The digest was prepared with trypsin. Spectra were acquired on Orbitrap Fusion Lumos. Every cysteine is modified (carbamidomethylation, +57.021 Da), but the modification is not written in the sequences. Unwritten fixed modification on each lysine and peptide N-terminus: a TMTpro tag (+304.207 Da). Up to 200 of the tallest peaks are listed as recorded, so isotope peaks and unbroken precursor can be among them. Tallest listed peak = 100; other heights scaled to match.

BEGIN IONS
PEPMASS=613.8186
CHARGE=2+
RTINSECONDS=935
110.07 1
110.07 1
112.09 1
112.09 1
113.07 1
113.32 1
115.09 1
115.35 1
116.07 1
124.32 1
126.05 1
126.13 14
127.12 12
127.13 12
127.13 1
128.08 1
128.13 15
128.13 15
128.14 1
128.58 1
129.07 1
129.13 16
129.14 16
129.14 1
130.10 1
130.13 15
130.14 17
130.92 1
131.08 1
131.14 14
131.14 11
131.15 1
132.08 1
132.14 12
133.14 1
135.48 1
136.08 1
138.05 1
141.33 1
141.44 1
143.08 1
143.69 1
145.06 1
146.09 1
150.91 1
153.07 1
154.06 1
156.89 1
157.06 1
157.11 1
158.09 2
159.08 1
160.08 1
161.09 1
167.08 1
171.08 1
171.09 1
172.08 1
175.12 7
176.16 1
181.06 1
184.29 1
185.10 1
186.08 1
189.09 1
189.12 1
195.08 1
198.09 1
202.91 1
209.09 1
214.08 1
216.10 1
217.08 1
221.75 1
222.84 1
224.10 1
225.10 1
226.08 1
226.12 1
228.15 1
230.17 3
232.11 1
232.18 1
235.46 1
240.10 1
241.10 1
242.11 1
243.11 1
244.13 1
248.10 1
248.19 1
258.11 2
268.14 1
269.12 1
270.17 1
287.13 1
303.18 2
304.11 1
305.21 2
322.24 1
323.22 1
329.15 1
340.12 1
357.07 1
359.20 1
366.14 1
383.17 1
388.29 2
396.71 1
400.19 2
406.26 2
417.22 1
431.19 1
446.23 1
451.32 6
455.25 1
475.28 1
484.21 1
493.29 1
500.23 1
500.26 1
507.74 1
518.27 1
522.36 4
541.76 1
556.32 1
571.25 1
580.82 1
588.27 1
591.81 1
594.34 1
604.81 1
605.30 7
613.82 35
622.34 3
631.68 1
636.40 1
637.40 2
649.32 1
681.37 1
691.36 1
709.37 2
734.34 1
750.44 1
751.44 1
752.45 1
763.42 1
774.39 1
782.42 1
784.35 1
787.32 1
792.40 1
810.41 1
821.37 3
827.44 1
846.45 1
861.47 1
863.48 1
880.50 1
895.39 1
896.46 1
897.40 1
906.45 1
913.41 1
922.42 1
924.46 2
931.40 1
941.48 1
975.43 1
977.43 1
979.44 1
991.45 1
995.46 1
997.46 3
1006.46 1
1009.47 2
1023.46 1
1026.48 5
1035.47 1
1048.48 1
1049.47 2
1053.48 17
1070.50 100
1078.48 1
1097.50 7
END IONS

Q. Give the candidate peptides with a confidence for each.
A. TSESTNQR - near certain

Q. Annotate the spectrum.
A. 112.09 imm R-17, 126.13 reporter ion, 127.12 reporter ion, 127.13 reporter ion, 127.13 reporter ion, 128.13 reporter ion, 128.13 reporter ion, 128.14 reporter ion, 129.13 reporter ion, 129.14 reporter ion, 129.14 reporter ion, 130.13 reporter ion, 130.14 reporter ion, 131.14 reporter ion, 131.14 reporter ion, 131.15 reporter ion, 132.14 reporter ion, 133.14 reporter ion, 157.11 y1-18, 158.09 y1-17, 175.12 y1, 303.18 y2, 305.21 whole tag, 400.19 y3-17, 406.26 b1, 417.22 y3, 475.28 b2-18, 493.29 b2, 500.26 y4-18, 518.27 y4, 588.27 y5-17, 594.34 a3, 604.81 precursor-18^2, 605.30 y5, 613.82 precursor^2, 622.34 b3, 681.37 a4, 691.36 b4-18, 709.37 b4, 734.34 y6, 782.42 a5, 792.40 b5-18, 810.41 b5, 821.37 y7, 896.46 a6, 906.45 b6-18, 924.46 b6

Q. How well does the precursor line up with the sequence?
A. Expected m/z 613.8184; deviation +0.3 ppm.

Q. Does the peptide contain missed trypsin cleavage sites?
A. The peptide contains none.

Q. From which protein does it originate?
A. Transmembrane emp24 domain-containing protein 4 (Tmed4, Q8R1V4), residues 187 to 194 (other genes whose proteins hold it: 1).

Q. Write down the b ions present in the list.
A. b1, b2, b3, b4, b5 and b6.